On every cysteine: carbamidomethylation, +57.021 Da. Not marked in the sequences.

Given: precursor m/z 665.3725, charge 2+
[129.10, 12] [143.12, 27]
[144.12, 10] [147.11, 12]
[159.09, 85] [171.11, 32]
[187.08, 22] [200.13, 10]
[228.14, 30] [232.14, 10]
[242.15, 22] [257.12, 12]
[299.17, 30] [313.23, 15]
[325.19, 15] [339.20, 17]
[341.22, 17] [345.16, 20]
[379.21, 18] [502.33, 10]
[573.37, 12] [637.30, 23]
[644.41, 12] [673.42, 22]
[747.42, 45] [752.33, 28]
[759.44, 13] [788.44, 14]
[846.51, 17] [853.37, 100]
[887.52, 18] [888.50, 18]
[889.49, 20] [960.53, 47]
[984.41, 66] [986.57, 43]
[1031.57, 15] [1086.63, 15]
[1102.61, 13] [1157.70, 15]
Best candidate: LNAANVSSALLEK [0.99]
Theoretical neutral mass: 1328.7300 Da; Protein's organism: Cicer arietinum; Precursor neutral mass: 1328.730 Da; Residues whose order the peaks leave open: L1-N2, L10-E12
Ion assignments: 147.11 -> y1 | 502.33 -> y4 | 573.37 -> y5 | 747.42 -> y7 | 846.51 -> y8 | 960.53 -> y9 | 1031.57 -> y10 | 1102.61 -> y11 | 228.14 -> b2 | 299.17 -> b3 | 257.12 -> internal NAA

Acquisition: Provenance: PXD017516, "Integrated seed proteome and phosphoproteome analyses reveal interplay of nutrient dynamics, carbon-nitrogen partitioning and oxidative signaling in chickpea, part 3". The sample under study is from Cicer arietinum. Phosphoproteome study of chickpea seeds across three sequential developmental phases (nutrient synthesis, accumulation and utilization), spanning the photoheterotrophic developing seed to mature and germinating seeds. TiO2-enriched phosphopeptides from each phase were analysed in triplicate. Enzyme: trypsin. Analysis was carried out on TripleTOF 6600.